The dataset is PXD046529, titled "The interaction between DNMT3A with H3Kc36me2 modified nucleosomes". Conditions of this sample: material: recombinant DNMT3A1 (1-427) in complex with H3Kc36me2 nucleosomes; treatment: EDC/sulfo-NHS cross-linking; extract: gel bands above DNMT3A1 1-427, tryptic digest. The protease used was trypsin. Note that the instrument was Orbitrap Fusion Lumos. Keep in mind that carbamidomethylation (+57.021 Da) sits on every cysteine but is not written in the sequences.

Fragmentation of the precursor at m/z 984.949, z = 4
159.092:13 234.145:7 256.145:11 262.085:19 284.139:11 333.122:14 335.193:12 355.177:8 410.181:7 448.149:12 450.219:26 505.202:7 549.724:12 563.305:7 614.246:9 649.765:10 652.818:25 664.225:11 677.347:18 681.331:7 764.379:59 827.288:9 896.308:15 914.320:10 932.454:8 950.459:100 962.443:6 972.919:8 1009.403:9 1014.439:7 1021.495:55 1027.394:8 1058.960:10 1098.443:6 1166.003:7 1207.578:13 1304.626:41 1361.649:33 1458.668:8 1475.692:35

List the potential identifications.
  M[Oxidation]NADTDYSIAEAAFNKGETAMTINGPWAWSNIDTSK (99%)

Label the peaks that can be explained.
950.46 = y(8), 764.38 = y(7), 1021.50 = y(9), 1304.63 = y(11), 1475.69 = y(13), 1361.65 = y(12), 450.22 = y(4), 652.82 = y(11) 2+, 262.09 = b(2), 677.35 = y(6), 896.31 = b(8)-H2O, 333.12 = b(3), 1207.58 = y(10), 335.19 = y(3), 448.15 = b(4), 284.14 = int. PW, 256.15 = int. PW-CO, 664.23 = b(6), 914.32 = b(8), 1058.96 = b(20) 2+, 827.29 = b(7), 1009.40 = b(9)-H2O, 355.18 = int. PWA, 932.45 = y(8)-H2O, 972.92 = b(18) 2+, 563.31 = y(5), 1166.00 = b(22)-H2O 2+, 1014.44 = b(19)-H2O 2+, 681.33 = y(12) 2+, 234.15 = y(2), 1098.44 = b(10)

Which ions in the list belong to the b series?
b2, b3, b4, b6, b7, b8, b10, b18 and b20.

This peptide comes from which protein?
Maltose/maltodextrin-binding periplasmic protein (malE, P0AEX9, Escherichia coli), residues 230 to 265.

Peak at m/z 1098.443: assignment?
m/z 1098.443 = b(10); the first 10 residues (MNADTDYSIA), charge 1+.